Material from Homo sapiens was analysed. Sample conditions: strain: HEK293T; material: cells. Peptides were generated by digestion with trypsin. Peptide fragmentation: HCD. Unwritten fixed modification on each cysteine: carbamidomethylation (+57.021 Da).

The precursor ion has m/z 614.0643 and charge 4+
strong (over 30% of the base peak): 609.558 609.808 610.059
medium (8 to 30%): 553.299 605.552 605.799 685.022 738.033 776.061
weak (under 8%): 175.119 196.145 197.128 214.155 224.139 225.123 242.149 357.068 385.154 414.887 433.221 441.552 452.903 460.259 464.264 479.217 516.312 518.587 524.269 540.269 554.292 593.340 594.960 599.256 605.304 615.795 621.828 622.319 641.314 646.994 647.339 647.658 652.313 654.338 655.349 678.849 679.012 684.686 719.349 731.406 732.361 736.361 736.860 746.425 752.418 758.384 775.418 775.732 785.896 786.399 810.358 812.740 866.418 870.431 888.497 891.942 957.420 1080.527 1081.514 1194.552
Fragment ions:
175.119: y1
464.264: y4
460.259: y8++
553.299: y9++
621.828: y10++
414.887: y10+++
678.849: y11++
452.903: y11+++
736.361: y12++
785.896: y13++
524.269: y13+++
891.942: y15++
594.960: y15+++
646.994: y16+++
684.686: y17+++
738.033: y18+++
775.732: y19+++
242.149: b2
224.139: b2-H2O
225.123: b2-NH3
385.154: b3-NH3
654.338: b5-NH3
866.418: b7-NH3
433.221: b7-H2O++
540.269: b9-H2O++
1194.552: b10-NH3
214.155: a2
609.558: parent-H2O++++
609.808: parent-NH3++++
610.059: parent-NH3++++ iso1
685.022: y17+++ iso1
736.860: y12++ iso1
776.061: y19+++ iso1
786.399: y13++ iso1
Possible identities:
- QLCLRPDVDNHWALRDFAAR (prob. 99%)
Modified residues: only the fixed ones
Formula: C107H165N35O30S
Monoisotopic mass: 2452.2182 Da
Matched intensity: 78%
From protein: Transcription initiation factor TFIID subunit 6 (TAF6, P49848)
Location: 316-335
Species: Homo sapiens